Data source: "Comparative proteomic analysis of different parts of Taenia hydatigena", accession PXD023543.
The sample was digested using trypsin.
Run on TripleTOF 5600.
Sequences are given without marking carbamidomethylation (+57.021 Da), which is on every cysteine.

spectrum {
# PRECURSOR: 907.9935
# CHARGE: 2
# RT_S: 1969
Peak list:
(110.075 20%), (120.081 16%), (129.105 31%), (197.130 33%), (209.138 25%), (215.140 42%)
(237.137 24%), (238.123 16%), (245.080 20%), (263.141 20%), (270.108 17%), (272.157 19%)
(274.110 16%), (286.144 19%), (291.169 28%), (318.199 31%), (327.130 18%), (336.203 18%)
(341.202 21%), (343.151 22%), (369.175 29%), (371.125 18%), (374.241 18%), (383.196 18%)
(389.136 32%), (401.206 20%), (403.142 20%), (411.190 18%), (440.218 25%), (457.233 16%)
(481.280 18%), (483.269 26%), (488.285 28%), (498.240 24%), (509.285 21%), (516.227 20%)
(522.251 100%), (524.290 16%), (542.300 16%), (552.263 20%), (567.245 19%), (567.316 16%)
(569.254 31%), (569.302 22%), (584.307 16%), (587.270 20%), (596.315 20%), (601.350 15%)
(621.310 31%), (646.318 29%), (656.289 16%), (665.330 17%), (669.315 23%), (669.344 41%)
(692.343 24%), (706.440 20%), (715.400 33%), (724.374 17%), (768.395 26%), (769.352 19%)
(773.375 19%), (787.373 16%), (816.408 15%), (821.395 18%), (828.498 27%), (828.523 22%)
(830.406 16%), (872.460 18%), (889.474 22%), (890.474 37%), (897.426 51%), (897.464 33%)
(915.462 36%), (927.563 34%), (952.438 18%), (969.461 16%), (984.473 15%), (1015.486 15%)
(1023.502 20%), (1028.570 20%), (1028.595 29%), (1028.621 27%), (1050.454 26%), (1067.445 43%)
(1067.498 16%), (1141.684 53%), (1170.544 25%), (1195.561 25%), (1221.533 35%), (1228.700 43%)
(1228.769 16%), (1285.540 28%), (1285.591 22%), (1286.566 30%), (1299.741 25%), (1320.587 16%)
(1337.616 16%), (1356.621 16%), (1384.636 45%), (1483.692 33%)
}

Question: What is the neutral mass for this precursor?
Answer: Neutral mass = 2 × (m/z − 1.00728) = 1813.972 Da.

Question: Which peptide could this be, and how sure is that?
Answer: LTADDASLTVLNLNNIK
Confidence: confident
Runners-up: none close

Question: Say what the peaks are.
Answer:
  197.130 b_2-H2O
  215.140 b_2
  374.241 y_3
  383.196 b_4-H2O
  401.206 b_4
  488.285 y_4
  516.227 b_5
  569.254 b_6-H2O
  587.270 b_6
  656.289 b_7-H2O
  715.400 y_6
  787.373 b_8
  828.498 y_7
  927.563 y_8
  1028.621 y_9
  1141.684 y_10
  1299.741 y_12